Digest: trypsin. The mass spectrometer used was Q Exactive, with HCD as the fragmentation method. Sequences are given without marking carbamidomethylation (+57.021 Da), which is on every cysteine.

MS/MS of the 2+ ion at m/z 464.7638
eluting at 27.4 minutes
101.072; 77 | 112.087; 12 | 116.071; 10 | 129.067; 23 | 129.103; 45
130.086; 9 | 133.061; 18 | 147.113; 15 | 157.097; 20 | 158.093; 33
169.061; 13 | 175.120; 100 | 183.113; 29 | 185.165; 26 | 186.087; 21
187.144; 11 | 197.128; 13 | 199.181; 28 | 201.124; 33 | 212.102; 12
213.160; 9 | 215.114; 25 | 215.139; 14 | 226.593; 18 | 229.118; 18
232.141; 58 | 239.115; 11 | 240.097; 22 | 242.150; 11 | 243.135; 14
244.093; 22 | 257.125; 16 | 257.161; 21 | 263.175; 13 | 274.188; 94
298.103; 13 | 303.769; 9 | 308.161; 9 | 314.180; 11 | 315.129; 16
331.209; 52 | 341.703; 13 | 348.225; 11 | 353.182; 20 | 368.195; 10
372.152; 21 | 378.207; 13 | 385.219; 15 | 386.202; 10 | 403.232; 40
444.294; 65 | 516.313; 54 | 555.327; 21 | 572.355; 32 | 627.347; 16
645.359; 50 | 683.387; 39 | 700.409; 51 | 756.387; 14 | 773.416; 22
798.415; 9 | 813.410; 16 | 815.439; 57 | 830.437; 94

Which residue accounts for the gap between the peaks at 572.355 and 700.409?
Observed difference: 128.054. Matching residue: glutamine (Q). Residue mass: 128.059.

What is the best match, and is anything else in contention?
IDQQLVGR
Assignment confidence: 0.99

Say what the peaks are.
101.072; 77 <immonium Q> | 112.087; 12 <immonium R-17> | 116.071; 10 <?> | 129.067; 23 <?> | 129.103; 45 <?>
130.086; 9 <?> | 133.061; 18 <?> | 147.113; 15 <?> | 157.097; 20 <?> | 158.093; 33 <y1-17>
169.061; 13 <?> | 175.120; 100 <y1> | 183.113; 29 <?> | 185.165; 26 <?> | 186.087; 21 <?>
187.144; 11 <?> | 197.128; 13 <?> | 199.181; 28 <?> | 201.124; 33 <a2> | 212.102; 12 <?>
213.160; 9 <?> | 215.114; 25 <y2-17> | 215.139; 14 <?> | 226.593; 18 <?> | 229.118; 18 <b2>
232.141; 58 <y2> | 239.115; 11 <?> | 240.097; 22 <?> | 242.150; 11 <?> | 243.135; 14 <?>
244.093; 22 <?> | 257.125; 16 <?> | 257.161; 21 <?> | 263.175; 13 <?> | 274.188; 94 <?>
298.103; 13 <?> | 303.769; 9 <?> | 308.161; 9 <?> | 314.180; 11 <y3-17> | 315.129; 16 <?>
331.209; 52 <y3> | 341.703; 13 <?> | 348.225; 11 <?> | 353.182; 20 <?> | 368.195; 10 <?>
372.152; 21 <int. DQQ> | 378.207; 13 <?> | 385.219; 15 <?> | 386.202; 10 <?> | 403.232; 40 <?>
444.294; 65 <y4> | 516.313; 54 <?> | 555.327; 21 <y5-17> | 572.355; 32 <y5> | 627.347; 16 <?>
645.359; 50 <?> | 683.387; 39 <y6-17> | 700.409; 51 <y6> | 756.387; 14 <?> | 773.416; 22 <?>
798.415; 9 <y7-17> | 813.410; 16 <?> | 815.439; 57 <y7> | 830.437; 94 <?>

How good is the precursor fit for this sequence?
Referenced to the computed m/z of 464.7642, the error is -0.8 ppm.

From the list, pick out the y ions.
y1, y2, y3, y4, y5, y6 and y7.

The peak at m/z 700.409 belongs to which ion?
m/z: 700.409 | Ion: y6 | Description: the last 6 residues (QQLVGR), charge 1+

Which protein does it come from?
Phenoloxidase 2 (PPO2, Q9V521), residues 615 to 622.